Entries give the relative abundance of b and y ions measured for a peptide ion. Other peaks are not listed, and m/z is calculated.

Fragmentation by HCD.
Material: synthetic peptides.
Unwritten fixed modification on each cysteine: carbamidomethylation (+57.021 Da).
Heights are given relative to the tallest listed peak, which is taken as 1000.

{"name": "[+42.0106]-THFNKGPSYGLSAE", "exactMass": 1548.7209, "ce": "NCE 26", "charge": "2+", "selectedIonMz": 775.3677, "peaks": {"281.124": [1000, "b2"],"622.807": [570, "b11++"],"666.323": [560, "b12++"],"148.060": [490, "y1"],"428.193": [430, "b3"],"306.130": [410, "y3"],"703.839": [370, "y13++"],"219.098": [360, "y2"],"542.236": [340, "b4"],"701.841": [310, "b13++"],"566.265": [250, "b10++"],"670.331": [250, "b5"],"1122.543": [210, "y11"],"1269.611": [210, "y12"],"1244.606": [200, "b11"],"1074.500": [190, "b9"],"476.235": [180, "y5"],"639.298": [140, "y6"],"727.352": [130, "b6"],"880.405": [130, "y9"],"911.437": [110, "b8"],"419.214": [100, "y4"],"823.383": [90, "y8"],"1131.522": [90, "b10"],"1008.500": [80, "y10"],"537.754": [70, "b9++"],"635.309": [50, "y12++"],"824.405": [40, "b7"],"1331.638": [40, "b12"],"456.222": [20, "b8++"],"726.330": [20, "y7"]}}

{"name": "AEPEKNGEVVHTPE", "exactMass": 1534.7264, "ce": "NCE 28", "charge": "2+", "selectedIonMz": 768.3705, "peaks": {"668.331": [1000, "y12++"],"346.161": [580, "y3"],"669.320": [300, "b6"],"1190.580": [260, "b11"],"981.464": [120, "y9"],"201.087": [110, "b2"],"867.421": [90, "y8"],"483.220": [80, "y4"],"555.277": [70, "b5"],"1335.654": [70, "y12"],"1053.521": [60, "b10"],"1109.559": [60, "y10"],"582.288": [50, "y5"],"595.794": [50, "b11++"],"681.357": [30, "y6"]}}

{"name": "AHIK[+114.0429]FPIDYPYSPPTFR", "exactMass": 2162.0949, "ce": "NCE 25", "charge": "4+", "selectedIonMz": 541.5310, "peaks": {"309.174": [1000, "y5++"],"520.288": [800, "y4"],"617.341": [560, "y5"],"648.840": [330, "b10++"],"600.314": [300, "b9++"],"773.888": [230, "b12++"],"704.373": [210, "y6"],"730.372": [210, "b11++"],"1199.621": [130, "b9"],"711.394": [80, "b5"],"209.103": [70, "b2"],"322.187": [60, "y2"],"352.690": [60, "y6++"],"423.235": [60, "y3"],"518.782": [50, "b8++"],"260.648": [40, "y4++"],"356.200": [40, "b5++"],"461.269": [40, "b7++"],"482.748": [40, "y8++"],"404.727": [30, "b6++"],"564.325": [30, "b4"],"921.531": [30, "b7"],"1036.557": [30, "b8"],"516.261": [20, "b12+++"],"726.862": [20, "y12++"],"867.436": [20, "y7"],"964.489": [20, "y8"],"175.119": [10, "y1"],"400.545": [10, "b9+++"],"808.446": [10, "b6"]}}

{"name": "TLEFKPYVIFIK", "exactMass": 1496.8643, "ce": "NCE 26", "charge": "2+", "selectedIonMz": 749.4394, "peaks": {"879.534": [1000, "y7"],"344.182": [480, "b3"],"215.139": [400, "b2"],"642.374": [380, "y10++"],"1091.614": [260, "b9"],"1154.697": [260, "y9"],"491.250": [220, "b4"],"260.197": [210, "y2"],"1283.740": [210, "y10"],"147.113": [200, "y1"],"407.265": [200, "y3"],"1007.629": [200, "y8"],"1238.682": [200, "b10"],"577.852": [180, "y9++"],"978.529": [130, "b8"],"1351.766": [100, "b11"],"520.349": [90, "y4"],"619.845": [90, "b10++"],"698.916": [90, "y11++"],"546.310": [70, "b9++"],"619.345": [70, "b5"],"504.318": [20, "y8++"]}}

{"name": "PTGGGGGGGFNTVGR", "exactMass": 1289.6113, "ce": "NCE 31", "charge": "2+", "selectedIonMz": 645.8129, "peaks": {"1092.518": [1000, "y13"],"1193.566": [450, "y14"],"199.108": [380, "b2"],"978.475": [220, "y11"],"921.454": [210, "y10"],"1035.497": [210, "y12"],"864.432": [200, "y9"],"232.140": [180, "y2"],"597.286": [180, "y14++"],"807.411": [160, "y8"],"546.299": [120, "y5"],"750.389": [110, "y7"],"175.119": [100, "y1"],"432.257": [100, "y4"],"546.763": [100, "y13++"],"331.209": [90, "y3"],"256.129": [80, "b3"],"313.151": [80, "b4"],"693.368": [70, "y6"],"518.252": [60, "y12++"],"370.172": [40, "b5"],"489.741": [40, "y11++"],"427.194": [20, "b6"],"432.720": [20, "y9++"],"461.230": [20, "y10++"],"541.237": [20, "b8"],"484.215": [10, "b7"],"745.326": [10, "b10"],"1059.485": [10, "b13"]}}

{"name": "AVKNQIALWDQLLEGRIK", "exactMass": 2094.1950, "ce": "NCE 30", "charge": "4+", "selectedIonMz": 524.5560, "peaks": {"685.893": [1000, "y11++"],"629.351": [960, "y10++"],"721.412": [490, "y12++"],"536.311": [370, "y9++"],"715.446": [290, "y6"],"541.309": [260, "b5"],"602.362": [230, "y5"],"654.393": [220, "b6"],"725.430": [180, "b7"],"473.319": [170, "y4"],"1071.616": [150, "y9"],"478.798": [120, "y8++"],"828.530": [120, "y7"],"171.113": [110, "b2"],"642.370": [100, "y16+++"],"777.954": [100, "y13++"],"956.589": [90, "y8"],"413.251": [80, "b4"],"147.113": [70, "y1"],"363.219": [60, "b7++"],"838.515": [60, "b8"],"271.158": [40, "b5++"],"327.700": [40, "b6++"],"419.903": [40, "y10+++"],"457.598": [40, "y11+++"],"260.197": [30, "y2"],"358.227": [30, "y6++"],"207.129": [20, "b4++"],"414.769": [20, "y7++"],"675.393": [20, "y17+++"],"841.983": [20, "y14++"],"1257.695": [20, "y10"]}}

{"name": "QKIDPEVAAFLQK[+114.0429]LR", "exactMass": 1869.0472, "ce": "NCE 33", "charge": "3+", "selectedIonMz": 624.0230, "peaks": {"658.399": [1000, "y4"],"918.552": [660, "y6"],"871.502": [600, "y14++"],"989.589": [450, "y7"],"530.341": [360, "y3"],"175.119": [320, "y1"],"1060.626": [320, "y8"],"711.367": [270, "b6"],"288.203": [250, "y2"],"405.721": [220, "b7++"],"952.510": [200, "b9"],"386.245": [140, "y5++"],"495.298": [130, "y7++"],"476.759": [120, "b9++"],"810.436": [120, "b7"],"485.272": [100, "b4"],"1099.578": [100, "b10"],"881.473": [90, "b8"],"356.187": [80, "b6++"],"459.780": [80, "y6++"],"243.140": [70, "b4++"],"441.240": [70, "b8++"]}}

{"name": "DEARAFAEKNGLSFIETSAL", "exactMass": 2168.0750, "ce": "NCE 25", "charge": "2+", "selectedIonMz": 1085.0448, "peaks": {"889.939": [1000, "b16++"],"1019.497": [1000, "b19++"],"940.463": [500, "b17++"],"963.010": [500, "y18++"],"983.979": [500, "b18++"],"1027.531": [500, "y19++"],"690.321": [250, "b6"],"825.418": [250, "b15++"],"1018.495": [250, "b9"]}}

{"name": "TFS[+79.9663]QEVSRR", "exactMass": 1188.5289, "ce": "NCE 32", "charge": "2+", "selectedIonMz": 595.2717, "peaks": {"175.119": [1000, "y1"],"387.714": [950, "y6++"],"249.123": [310, "b2"],"517.320": [280, "y4"],"774.422": [270, "y6"],"471.214": [180, "y7++"],"418.252": [170, "y3"],"646.363": [120, "y5"],"323.685": [80, "y5++"],"331.220": [60, "y2"],"259.164": [50, "y4++"]}}

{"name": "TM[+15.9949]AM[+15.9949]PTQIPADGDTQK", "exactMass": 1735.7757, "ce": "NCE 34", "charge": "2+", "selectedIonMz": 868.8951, "peaks": {"831.384": [1000, "y8"],"320.127": [590, "b3"],"1270.627": [310, "y12"],"249.090": [280, "b2"],"548.267": [200, "y5"],"467.163": [170, "b4"],"944.468": [130, "y9"],"376.219": [110, "y3"],"663.294": [90, "y6"],"734.332": [50, "y7"],"147.113": [40, "y1"],"1173.575": [40, "y11"],"275.171": [30, "y2"],"1072.527": [30, "y10"],"491.246": [20, "y4"],"587.291": [20, "y11++"],"635.817": [20, "y12++"],"793.322": [20, "b7"],"906.406": [20, "b8"],"416.196": [10, "y8++"],"564.216": [10, "b5"],"1488.700": [10, "y14"]}}